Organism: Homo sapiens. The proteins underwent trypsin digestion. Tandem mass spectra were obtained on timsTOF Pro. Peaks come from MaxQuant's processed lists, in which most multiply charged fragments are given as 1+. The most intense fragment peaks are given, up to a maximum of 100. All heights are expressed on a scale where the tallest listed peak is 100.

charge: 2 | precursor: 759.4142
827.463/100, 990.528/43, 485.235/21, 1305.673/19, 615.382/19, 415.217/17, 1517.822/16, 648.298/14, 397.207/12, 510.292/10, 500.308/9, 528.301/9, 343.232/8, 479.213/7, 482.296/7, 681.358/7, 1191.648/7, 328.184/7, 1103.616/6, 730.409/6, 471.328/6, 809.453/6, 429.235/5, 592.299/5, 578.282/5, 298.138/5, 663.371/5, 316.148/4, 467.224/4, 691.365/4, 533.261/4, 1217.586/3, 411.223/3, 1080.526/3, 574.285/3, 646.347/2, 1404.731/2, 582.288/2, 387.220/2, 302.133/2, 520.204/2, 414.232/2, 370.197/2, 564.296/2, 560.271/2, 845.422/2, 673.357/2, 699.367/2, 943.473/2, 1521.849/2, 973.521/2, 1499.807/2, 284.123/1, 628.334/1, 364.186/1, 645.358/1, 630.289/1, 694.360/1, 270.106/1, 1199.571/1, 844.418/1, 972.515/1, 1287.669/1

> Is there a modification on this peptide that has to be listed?
Yes. Modification entry: deamidation on N3.

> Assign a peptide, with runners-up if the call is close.
- LVN(+0.98)SLYPDGSKPVK - 0.99

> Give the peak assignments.
y3 343.232
y4 471.328
y6 615.382
y7 730.409
y8 827.463
y8++ 414.232
y9 990.528
y10 1103.616
y12 1305.673
y13 1404.731
b3 328.184
b4 415.217
b5 528.301
b6 691.365
y8-H2O 809.453
y9-H2O 972.515
y12-H2O 1287.669
y13-NH3++ 694.360
b4-H2O 397.207
b5-H2O 510.292
b6-H2O 673.357
a5 500.308
a6 663.371
prec 1517.822
internal PDG 270.106
internal VN(+0.98)S-H2O 284.123
internal N(+0.98)SL-H2O 298.138
internal VN(+0.98)S 302.133
internal N(+0.98)SL 316.148
internal SLY 364.186
internal N(+0.98)SLY 479.213
internal PDGSK 485.235
internal PDGSKP 582.288

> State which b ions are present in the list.
b3, b4, b5 and b6.